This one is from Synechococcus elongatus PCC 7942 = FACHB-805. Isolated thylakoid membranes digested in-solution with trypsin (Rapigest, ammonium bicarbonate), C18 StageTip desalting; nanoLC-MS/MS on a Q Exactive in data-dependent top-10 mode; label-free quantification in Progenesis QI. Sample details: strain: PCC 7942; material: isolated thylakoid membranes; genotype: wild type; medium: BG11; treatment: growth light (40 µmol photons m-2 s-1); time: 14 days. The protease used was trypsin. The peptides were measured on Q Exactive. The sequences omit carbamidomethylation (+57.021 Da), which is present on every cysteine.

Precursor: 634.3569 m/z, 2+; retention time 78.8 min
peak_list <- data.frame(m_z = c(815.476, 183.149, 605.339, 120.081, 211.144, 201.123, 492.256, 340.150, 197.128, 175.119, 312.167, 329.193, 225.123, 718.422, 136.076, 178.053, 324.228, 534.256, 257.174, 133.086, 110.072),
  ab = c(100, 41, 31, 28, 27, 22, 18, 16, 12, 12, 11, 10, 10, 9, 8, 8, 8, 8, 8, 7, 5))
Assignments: y1 175.119 | y3 329.193 | y4 492.256 | y5 605.339 | y6 718.422 | y7 815.476 | b2 225.123 | b3 340.150 | y3-NH3 312.167 | a2 197.128 | int. IP-CO 183.149 | int. IP 211.144 | int. IPI 324.228 | imm(Y) 136.076
Peptide call: (pyro)-QLDIPIIYGPR [0.99]
Mass error: +1.6 ppm; Share of listed intensity explained: 79%; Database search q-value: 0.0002